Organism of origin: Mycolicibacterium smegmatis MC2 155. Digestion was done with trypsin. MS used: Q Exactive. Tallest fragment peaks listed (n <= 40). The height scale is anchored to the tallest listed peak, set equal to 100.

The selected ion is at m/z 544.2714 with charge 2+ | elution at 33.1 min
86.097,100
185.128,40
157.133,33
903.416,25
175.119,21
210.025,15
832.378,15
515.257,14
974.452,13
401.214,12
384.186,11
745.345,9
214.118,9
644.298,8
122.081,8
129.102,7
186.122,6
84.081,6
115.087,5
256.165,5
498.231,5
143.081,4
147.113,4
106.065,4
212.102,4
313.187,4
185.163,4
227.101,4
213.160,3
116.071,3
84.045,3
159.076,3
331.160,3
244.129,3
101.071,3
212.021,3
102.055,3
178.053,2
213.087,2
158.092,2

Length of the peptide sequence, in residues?
Residues: 10.

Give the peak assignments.
175.119: y1 +R; 401.214: y3 +PE; 515.257: y4 +N; 644.298: y5 +E; 745.345: y6 +T; 832.378: y7 +S; 903.416: y8 +A; 974.452: y9 +A; 185.128: b2 +IA; 256.165: b3 +A; 158.092: y1-NH3; 384.186: y3-NH3; 498.231: y4-NH3; 157.133: a2; 115.087: int(AA-CO); 143.081: int(AA); 159.076: int(AS); 212.102: int(NP); 227.101: int(PE); 331.160: int(AAST); 84.045: Imm-E-H2O; 86.097: Imm-L/I; 102.055: Imm-E

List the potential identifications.
* IAASTENPER (99%)

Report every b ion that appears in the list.
b2 and b3.

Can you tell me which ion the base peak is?
The peak at m/z 86.097 belongs to Imm-L/I, i.e. the immonium ion of leucine or isoleucine.